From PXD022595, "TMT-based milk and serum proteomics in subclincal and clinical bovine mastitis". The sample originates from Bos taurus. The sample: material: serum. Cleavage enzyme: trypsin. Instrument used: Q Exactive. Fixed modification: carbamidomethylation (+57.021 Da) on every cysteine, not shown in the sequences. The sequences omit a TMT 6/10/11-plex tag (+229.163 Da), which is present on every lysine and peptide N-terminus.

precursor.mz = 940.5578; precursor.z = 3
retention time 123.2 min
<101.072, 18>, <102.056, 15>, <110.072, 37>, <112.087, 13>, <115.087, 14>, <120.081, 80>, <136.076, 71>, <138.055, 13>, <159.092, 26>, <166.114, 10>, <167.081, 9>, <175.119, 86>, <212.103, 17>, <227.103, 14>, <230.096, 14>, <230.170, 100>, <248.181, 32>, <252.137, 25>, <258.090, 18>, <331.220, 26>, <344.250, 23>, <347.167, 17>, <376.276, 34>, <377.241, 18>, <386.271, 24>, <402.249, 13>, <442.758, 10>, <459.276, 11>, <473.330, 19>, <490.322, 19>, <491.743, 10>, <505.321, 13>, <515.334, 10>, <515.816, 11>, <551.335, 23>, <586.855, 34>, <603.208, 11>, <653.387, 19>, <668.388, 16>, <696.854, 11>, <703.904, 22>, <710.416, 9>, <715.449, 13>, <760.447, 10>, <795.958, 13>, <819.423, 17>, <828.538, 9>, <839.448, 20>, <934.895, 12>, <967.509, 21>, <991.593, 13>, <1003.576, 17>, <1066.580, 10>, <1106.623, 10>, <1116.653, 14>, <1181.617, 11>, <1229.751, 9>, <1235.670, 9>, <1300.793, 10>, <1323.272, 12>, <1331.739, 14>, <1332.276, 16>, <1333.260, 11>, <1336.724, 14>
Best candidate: RPYTVAIAAYALALLGKLEGDR
Probability: 99%
PTMs: only the fixed ones | Formula: C124[13C]8H217N31[15N]2O34 | Intensity explained: 43% | Precursor neutral mass: 2818.652 Da
Peaks accounted for:
mz,ion
230.170,intact tag
175.119,y1
136.076,immonium Y
586.855,b9++
386.271,b1
551.335,b8++
703.904,b11++
1003.576,y7
347.167,y3
668.388,b10++
102.056,immonium E
230.096,y4-NH3++
1116.653,y8
112.087,immonium R-NH3
795.958,b13++
1323.272,b21++
934.895,parent-NH3+++
515.816,b7++
459.276,b6++
1300.793,y10
760.447,b12++
1229.751,y9